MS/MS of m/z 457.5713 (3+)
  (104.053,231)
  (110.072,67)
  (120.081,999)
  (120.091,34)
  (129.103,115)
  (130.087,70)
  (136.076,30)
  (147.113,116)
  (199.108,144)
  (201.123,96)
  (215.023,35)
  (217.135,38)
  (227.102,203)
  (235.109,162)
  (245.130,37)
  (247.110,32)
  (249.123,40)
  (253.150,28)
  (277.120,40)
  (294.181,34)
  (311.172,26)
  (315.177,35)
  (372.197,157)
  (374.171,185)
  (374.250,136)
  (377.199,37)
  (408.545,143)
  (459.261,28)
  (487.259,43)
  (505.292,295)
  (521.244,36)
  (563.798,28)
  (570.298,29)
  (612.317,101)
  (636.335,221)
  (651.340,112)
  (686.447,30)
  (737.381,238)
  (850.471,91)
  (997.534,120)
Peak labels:
y(1) +K	147.11
y(3) +AR	374.25
y(4) +M	505.29
y(4)²⁺	253.15
y(5) +M	636.34
y(6) +T	737.38
y(7) +L	850.47
y(8) +F	997.53
y(9)²⁺ +E	563.80
y(10)²⁺ +P	612.32
y(10)³⁺	408.55
b(2) +FP	245.13
b(3) +E	374.17
b(4) +F	521.24
y(1)-H2O	129.10
y(1)-NH3	130.09
a(2)	217.14
internal PE-CO	199.11
internal PE	227.10
internal EF-CO	249.12
internal EF	277.12
internal PEFL	487.26
Imm-M	104.05
Imm-F	120.08
Suggested sequence: FPEFLTMMARK
Conf.: 0.99
PTMs: none
Chemical formula: C63H99N15O15S2
Monoisotopic mass: 1369.6886 Da
Share of listed intensity explained: 80%
Observed mass: 1369.692 Da
Specificity: one end was not made by the enzyme
Order not shown by the fragments: A9-R10

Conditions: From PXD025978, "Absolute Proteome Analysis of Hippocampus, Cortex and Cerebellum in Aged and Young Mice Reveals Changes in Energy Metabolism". The sample was taken from Mus musculus. Experimental condition: strain: C57BL/10J; extract: SDS lysate, MED FASP LysC and trypsin digest. Digestion was done with trypsin. Acquisition details: instrument Q Exactive HF, fragmentation HCD.